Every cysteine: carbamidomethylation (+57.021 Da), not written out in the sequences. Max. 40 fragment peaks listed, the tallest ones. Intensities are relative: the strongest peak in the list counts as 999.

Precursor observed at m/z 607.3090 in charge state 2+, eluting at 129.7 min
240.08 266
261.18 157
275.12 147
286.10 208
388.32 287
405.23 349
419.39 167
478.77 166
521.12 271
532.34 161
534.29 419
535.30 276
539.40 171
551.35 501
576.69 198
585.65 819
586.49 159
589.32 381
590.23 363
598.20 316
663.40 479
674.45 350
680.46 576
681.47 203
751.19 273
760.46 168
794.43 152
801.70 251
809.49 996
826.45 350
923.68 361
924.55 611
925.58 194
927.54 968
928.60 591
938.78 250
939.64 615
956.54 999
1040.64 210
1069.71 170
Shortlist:
  (carb)-TIFEEYLQK [strong]
Molecular formula: C56H84N12O18
Calculated mass: 1212.6027 Da
Share of listed intensity explained: 47%
Bond coverage: 7 of 8
Protein match: Uncharacterized protein YccF (yccF, O34478)
Precursor neutral mass: 1212.603 Da
Order taken from the database: Q8-K9
Labelled peaks: 275.12 is y2, 388.32 is y3, 551.35 is y4, 680.46 is y5, 809.49 is y6, 956.54 is y7, 478.77 is y7^2, 1069.71 is y8, 534.29 is b4, 663.40 is b5, 826.45 is b6, 939.64 is b7, 240.08 is b2-18, 405.23 is b3 or y6^2, 598.20 is precursor-18^2, 681.47 is y5 13C

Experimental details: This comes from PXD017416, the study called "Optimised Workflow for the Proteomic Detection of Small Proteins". Sample origin: Bacillus subtilis subsp. subtilis str. 168. Sample conditions: strain: 168 trp+; material: cells; extract: Lys-C digest; method: LTQ Orbitrap Elite, CID. Fragment ions were generated by CID. The fragment scans are low resolution (about ±0.5 m/z).